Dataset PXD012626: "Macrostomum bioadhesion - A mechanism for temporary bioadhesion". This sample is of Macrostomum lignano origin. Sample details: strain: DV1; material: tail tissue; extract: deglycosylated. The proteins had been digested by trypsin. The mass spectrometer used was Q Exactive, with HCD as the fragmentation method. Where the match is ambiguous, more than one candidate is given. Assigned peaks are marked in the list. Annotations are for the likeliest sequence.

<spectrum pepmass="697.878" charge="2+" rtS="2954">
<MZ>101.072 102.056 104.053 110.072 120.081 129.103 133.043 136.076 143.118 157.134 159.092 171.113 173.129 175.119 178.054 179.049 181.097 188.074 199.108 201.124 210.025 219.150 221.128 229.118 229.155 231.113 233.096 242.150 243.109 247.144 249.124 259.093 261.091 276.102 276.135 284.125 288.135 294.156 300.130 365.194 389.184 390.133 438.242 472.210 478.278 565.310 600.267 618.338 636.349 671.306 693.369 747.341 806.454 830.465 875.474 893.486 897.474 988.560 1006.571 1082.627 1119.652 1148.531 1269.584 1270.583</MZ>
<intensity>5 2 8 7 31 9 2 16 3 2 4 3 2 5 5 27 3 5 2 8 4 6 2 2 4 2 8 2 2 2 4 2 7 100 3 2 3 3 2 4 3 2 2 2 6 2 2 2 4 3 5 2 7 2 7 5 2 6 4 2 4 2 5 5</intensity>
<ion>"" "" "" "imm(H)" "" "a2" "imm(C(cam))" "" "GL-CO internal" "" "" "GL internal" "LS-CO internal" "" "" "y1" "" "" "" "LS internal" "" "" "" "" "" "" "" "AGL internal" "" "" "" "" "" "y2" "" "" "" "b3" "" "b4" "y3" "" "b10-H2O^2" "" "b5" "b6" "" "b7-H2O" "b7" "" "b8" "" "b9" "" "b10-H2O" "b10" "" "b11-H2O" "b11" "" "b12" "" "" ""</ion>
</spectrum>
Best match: VGHALSAGLSLIPC(cam) [99%]
Modified residues: carbamidomethylation on C14 | Formula: C61H103N17O18S | Monoisotopic mass: 1393.7388 Da | Cleavages seen: 11 of 13 | Observed mass: 1393.741 Da | Order taken from the database: V1-H3